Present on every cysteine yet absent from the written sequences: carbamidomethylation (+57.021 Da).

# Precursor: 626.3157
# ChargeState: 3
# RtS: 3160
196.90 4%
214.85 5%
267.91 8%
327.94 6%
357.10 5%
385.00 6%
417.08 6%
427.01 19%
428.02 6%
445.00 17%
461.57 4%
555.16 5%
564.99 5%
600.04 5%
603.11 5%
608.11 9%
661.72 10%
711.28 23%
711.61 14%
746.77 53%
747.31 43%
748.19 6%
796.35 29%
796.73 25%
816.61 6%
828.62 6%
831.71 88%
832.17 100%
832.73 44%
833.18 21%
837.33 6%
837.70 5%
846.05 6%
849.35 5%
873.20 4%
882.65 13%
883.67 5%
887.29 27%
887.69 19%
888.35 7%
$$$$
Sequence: LTAVAVDAVDMTGADKDGK, 0.90
Formula: C78H133N21O30S | Intensity explained: 34% | Bond coverage: 7 of 18
Ion assignments: 661.72 [y13++], 711.28 [y14++], 746.77 [y15++], 796.35 [y16++], 832.17 [y17++], 882.65 [y18++], 837.33 [b17++]

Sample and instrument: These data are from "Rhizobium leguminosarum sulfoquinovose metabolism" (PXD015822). The biological source of the sample is Rhizobium cf. leguminosarum. The sample: material: whole cell lysate; treatment: sulfoquinovose. Peptides were produced with trypsin as the protease. Spectra were acquired by CID fragmentation; the instrument was LTQ Orbitrap Elite. Fragment tolerance: 0.5 m/z.